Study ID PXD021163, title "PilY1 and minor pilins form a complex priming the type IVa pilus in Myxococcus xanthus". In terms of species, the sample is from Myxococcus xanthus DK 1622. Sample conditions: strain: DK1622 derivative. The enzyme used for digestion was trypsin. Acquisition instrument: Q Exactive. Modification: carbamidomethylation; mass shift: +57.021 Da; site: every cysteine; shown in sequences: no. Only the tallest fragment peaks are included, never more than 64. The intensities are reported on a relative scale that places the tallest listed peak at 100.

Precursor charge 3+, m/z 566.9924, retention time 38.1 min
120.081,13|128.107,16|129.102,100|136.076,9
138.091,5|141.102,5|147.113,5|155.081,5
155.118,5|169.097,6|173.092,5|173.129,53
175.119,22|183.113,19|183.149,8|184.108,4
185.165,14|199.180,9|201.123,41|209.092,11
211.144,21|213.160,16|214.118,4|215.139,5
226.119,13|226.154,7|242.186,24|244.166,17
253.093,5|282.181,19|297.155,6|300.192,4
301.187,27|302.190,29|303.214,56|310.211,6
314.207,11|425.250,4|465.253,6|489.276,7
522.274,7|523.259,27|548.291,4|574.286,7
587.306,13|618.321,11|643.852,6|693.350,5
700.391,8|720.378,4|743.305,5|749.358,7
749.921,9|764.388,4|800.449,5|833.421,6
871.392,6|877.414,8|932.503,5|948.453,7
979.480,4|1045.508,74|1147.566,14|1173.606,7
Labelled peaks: y1 +R = 175.119, y2 +K = 303.214, y4 +AD = 489.276, y5 +E = 618.321, y6 +M = 749.358, y8 +GA = 877.414, y9 +A = 948.453, y10 +P = 1045.508, y10^2+ = 523.259, y11 +K = 1173.606, y11^2+ = 587.306, y12^2+ +L = 643.852, y13^2+ +I = 700.391, y14^2+ +V = 749.921, y15^2+ +T = 800.449, b2 +VT = 201.123, b3 +V = 300.192, b2-H2O = 183.113, b3-H2O = 282.181, a2 = 173.129, int PA-CO = 141.102, int PA = 169.097, int VI-CO = 185.165, int VI = 213.160, int PAG = 226.119, int KP = 226.154, int LK = 242.186, int PAGA = 297.155, int TVI = 314.207
Candidate sequences: {"VTVILKPAGAMEADKR": "near certain"}
Chemical formula: C74H131N21O22S
Mass error: +3.3 ppm
Intensity explained: 56%
Cleavages seen: 13 of 15
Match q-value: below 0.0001
Protein match: Uncharacterized protein (MXAN_7516, Q1CXJ3)
Protein positions: 87-102
Protein's organism: Myxococcus xanthus
Stretches of unproven order: G9-A10, A13-D14
Probable co-eluting peptide: NKPLVPAGSAAFYHAR/3 at m/z 566.97, with y5 = 693.350, y6 = 764.388, y9 = 979.480, y11 = 1147.566